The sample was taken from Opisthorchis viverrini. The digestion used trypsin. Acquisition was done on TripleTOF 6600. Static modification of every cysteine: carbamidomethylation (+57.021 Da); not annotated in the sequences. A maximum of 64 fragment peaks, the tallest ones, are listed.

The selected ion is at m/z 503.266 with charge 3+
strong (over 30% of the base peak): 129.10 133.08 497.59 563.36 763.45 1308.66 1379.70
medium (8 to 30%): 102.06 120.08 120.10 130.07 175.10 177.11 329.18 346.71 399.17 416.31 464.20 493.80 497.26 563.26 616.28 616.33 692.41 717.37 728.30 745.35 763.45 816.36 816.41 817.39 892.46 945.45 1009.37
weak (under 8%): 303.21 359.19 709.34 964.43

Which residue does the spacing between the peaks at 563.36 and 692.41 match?
The gap equals 129.05 and corresponds to glutamate (E), which has a residue mass of 129.04.

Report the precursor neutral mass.
Applying (m/z − 1.00728) × 3 yields 1506.776 Da.

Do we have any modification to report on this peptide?
No, none.

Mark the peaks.
303.21 -> y2 +KR, 416.31 -> y3 +L, 563.36 -> y4 +F, 692.41 -> y5 +E, 346.71 -> y5++, 763.45 -> y6 +A, 892.46 -> y7 +E, 1308.66 -> y10 +ETW, 1379.70 -> y11 +A, 329.18 -> b3 +KAE, 616.33 -> b5 +TW, 745.35 -> b6 +E, 816.41 -> b7 +A, 945.45 -> b8 +E, 728.30 -> b6-NH3, 464.20 -> b8-H2O++, 497.26 -> precursor-H2O+++, 497.59 -> precursor-NH3+++

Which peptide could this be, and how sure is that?
KAETWEAEFLKR (very high, 99%)

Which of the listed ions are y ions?
y2, y3, y4, y5, y6, y7, y10 and y11.

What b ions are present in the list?
b3, b5, b6, b7 and b8.

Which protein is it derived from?
SSD domain-containing protein (T265_09470, A0A074Z5P5), residues 587 to 598 (not unique: other genes encoding it, 1).

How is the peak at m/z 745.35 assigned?
You are looking at b6 at m/z 745.35, which corresponds to the first 6 residues (KAETWE), charge 1+.